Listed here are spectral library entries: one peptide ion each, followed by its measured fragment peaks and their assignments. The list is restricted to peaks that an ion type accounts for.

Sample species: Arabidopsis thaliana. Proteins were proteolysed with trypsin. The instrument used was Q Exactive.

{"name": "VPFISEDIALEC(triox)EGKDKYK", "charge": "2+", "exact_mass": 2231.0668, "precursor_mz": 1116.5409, "Mz": [344.202, 457.283, 553.300, 655.346, 673.358, 681.396, 689.318, 738.417, 770.373, 788.386, 849.454, 867.461, 883.453, 888.410, 901.471, 944.956, 972.508, 1000.435, 1018.455, 1058.010, 1067.012, 1085.595, 1107.536, 1129.480, 1147.497, 1214.631, 1260.582, 1313.621, 1331.618, 1426.685, 1444.703, 1559.731, 1670.763, 1688.778, 1757.793, 1775.803, 1888.892, 2035.958], "abundance": [121, 81, 144, 21, 40, 48, 128, 385, 30, 245, 38, 158, 13, 33, 148, 51, 103, 46, 449, 27, 307, 44, 113, 82, 252, 111, 346, 72, 726, 35, 281, 326, 64, 163, 97, 999, 263, 354], "ion": ["b3", "b4", "y4", "b6-H2O", "b6", "y5", "PFISED internal", "y6", "b7-H2O", "b7", "y7-H2O", "y7", "b8-H2O", "y15++", "b8", "y16++", "b9", "y8-H2O", "y8", "y18-H2O++", "y18++", "b10", "prec-H2O++", "y9-H2O", "y9", "b11", "y10", "y11-H2O", "y11", "y12-H2O", "y12", "y13", "y14-H2O", "y14", "y15-H2O", "y15", "y16", "y17"]}
P(correct): 0.90